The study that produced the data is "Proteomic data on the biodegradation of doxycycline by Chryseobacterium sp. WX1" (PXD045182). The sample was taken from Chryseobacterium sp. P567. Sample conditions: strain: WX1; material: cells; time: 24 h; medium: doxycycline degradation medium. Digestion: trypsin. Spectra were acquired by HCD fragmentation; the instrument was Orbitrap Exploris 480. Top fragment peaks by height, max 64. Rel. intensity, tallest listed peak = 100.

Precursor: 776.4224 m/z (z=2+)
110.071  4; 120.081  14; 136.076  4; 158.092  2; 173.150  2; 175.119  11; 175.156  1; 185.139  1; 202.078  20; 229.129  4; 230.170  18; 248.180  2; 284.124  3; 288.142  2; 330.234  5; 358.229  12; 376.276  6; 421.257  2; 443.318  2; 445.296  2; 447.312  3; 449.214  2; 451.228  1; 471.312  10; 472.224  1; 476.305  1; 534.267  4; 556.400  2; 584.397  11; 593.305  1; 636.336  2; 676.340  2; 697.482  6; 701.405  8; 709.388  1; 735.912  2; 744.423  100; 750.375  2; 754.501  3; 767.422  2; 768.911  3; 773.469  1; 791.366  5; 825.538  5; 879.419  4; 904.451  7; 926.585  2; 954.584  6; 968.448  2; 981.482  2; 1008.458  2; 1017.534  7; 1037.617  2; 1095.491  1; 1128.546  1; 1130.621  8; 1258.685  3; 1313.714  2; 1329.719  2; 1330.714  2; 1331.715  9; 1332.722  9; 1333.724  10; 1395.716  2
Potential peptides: {"(+229.16)-QLILGAEM(+15.99)FER": "50%", "(+229.16)-QIILGAEM(+15.99)FER": "50%"}
Interpreted peaks for the first candidate: 744.423 -> prec-CH4SO^2, 230.170 -> whole tag, 120.081 -> imm. F, 358.229 -> b1, 584.397 -> b3, 175.119 -> y1, 471.312 -> b2, 1130.621 -> y10-CH4SO, 904.451 -> y8-CH4SO, 1017.534 -> y9-CH4SO, 697.482 -> b4, 954.584 -> b7, 330.234 -> a1, 791.366 -> y7-CH4SO, 825.538 -> b6, 534.267 -> y4-CH4SO, 754.501 -> b5, 1037.617 -> b8-CH4SO, 926.585 -> a7, 443.318 -> a2, 556.400 -> a3, 968.448 -> y8, 158.092 -> y1-NH3, 767.422 -> prec-H2O^2, 451.228 -> y3